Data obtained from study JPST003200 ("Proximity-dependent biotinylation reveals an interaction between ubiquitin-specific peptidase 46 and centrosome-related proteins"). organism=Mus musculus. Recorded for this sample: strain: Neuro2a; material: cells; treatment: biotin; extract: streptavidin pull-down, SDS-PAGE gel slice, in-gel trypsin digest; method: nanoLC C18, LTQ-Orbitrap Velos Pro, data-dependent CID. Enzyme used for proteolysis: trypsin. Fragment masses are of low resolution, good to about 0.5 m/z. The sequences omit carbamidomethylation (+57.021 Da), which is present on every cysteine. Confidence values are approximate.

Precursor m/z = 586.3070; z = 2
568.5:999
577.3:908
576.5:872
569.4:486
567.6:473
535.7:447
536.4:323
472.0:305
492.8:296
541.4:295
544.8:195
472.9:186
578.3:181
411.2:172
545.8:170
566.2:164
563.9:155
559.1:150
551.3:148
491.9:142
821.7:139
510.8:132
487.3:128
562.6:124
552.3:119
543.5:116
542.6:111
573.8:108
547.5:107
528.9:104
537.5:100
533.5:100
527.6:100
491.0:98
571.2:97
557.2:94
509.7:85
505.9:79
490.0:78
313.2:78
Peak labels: 535.7 y10++; 568.5 b5; 577.3 prec-H2O++; 569.4 b5 13C
Peptide: TEHSLLSAGTR - fairly confident, 90%
Theoretical neutral mass: 1170.5993 Da
Error: +0.1 ppm
Intensity explained: 31%
Backbone bonds with an ion: 2 of 10
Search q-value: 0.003
Residues whose order the peaks leave open: E2-L5, L6-R11